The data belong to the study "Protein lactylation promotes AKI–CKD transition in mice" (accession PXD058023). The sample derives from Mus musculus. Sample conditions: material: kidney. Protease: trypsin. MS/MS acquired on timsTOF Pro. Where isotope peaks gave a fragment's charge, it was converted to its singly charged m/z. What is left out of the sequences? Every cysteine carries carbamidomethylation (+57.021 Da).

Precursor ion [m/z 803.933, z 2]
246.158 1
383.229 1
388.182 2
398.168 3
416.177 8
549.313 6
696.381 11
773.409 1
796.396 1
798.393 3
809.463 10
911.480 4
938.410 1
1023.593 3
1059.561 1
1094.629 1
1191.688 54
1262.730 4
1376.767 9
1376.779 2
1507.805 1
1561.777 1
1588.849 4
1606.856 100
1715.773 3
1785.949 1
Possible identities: {"TEGGAPAK[+86.0368]LFGFVAR": "highly likely"}
Elemental formula: C74H115N19O21 | Calculated mass: 1605.8515 Da | Bond coverage: 9 of 14 | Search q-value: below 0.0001 | From protein: Tensin-1 (Tns1, E9Q0S6) | Taxon: Mus musculus | Order not shown by the fragments: T1-E2, G11-V13, A14-R15
Peak annotations:
- y2+, 246.158
- internal-PAK[+86.0368], 383.229
- a5+, 388.182
- b5-H2O+, 398.168
- b5+, 416.177
- y5+, 549.313
- y6+, 696.381
- b8+, 798.393
- y7+, 809.463
- b9+, 911.480
- y8+, 1023.593
- y9+, 1094.629
- y10+, 1191.688
- y11+, 1262.730
- y13+, 1376.767
- precursor+, 1606.856